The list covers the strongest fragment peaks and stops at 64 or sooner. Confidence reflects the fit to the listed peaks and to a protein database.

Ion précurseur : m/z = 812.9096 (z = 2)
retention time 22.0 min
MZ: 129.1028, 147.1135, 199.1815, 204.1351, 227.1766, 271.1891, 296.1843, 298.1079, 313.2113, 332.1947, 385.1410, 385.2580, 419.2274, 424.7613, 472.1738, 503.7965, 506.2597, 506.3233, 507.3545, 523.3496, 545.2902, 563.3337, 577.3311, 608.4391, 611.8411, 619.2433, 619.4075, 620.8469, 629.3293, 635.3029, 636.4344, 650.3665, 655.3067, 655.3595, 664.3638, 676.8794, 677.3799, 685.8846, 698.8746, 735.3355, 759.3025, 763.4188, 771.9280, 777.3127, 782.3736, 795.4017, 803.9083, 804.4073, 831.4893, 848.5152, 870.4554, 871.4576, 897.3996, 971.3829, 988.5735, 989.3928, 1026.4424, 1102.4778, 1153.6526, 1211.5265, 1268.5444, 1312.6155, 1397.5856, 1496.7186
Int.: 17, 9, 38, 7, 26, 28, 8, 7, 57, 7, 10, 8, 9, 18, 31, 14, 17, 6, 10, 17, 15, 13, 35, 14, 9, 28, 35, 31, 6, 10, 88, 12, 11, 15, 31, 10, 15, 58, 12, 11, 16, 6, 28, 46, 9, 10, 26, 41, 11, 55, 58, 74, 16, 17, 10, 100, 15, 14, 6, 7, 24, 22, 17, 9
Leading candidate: RRPLLPDGTFSSC(triox)K [0.90]
Elemental formula: C68H113N21O23S; Monoisotopic mass: 1623.8039 Da; Bond coverage: 9 of 13; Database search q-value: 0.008; Source protein: Histone-lysine N-methyltransferase SETD5 (SETD5, Q9C0A6); Protein's organism: Homo sapiens; Neutral mass: 1623.805 Da
Interpreted peaks:
- 129.1028: y(1)-18
- 147.1135: y(1)
- 199.1815: int(LL-28)
- 227.1766: int(LL)
- 296.1843: b(2)-17
- 298.1079: y(2)
- 313.2113: b(2)
- 385.1410: y(3)
- 424.7613: b(7)^2
- 472.1738: y(4)
- 503.7965: b(9)^2
- 506.3233: b(4)-17
- 523.3496: b(4)
- 577.3311: b(10)^2
- 608.4391: a(5)
- 611.8411: b(11)-18^2
- 619.2433: y(5)
- 619.4075: b(5)-17
- 620.8469: b(11)^2
- 636.4344: b(5)
- 655.3595: b(12)-18^2
- 664.3638: b(12)^2
- 759.3025: y(7)-18
- 777.3127: y(7)
- 803.9083: precursor-18^2
- 804.4073: precursor-17^2
- 831.4893: b(7)-17
- 848.5152: b(7)
- 971.3829: y(9)-18
- 988.5735: b(9)-18
- 989.3928: y(9)
- 1102.4778: y(10)
- 1153.6526: b(10)
- 1312.6155: y(12)

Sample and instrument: The sample comes from Homo sapiens. Experimental condition: material: cells; genotype: overexpression of Flag-tagged SETD5 and OGT; treatment: Thiamet-G (OGA inhibitor); extract: anti-FLAG immunoprecipitation, SETD5 gel band in-gel tryptic digest. Enzyme used for proteolysis: trypsin. The instrument was Orbitrap Fusion Lumos, and the fragmentation method was HCD.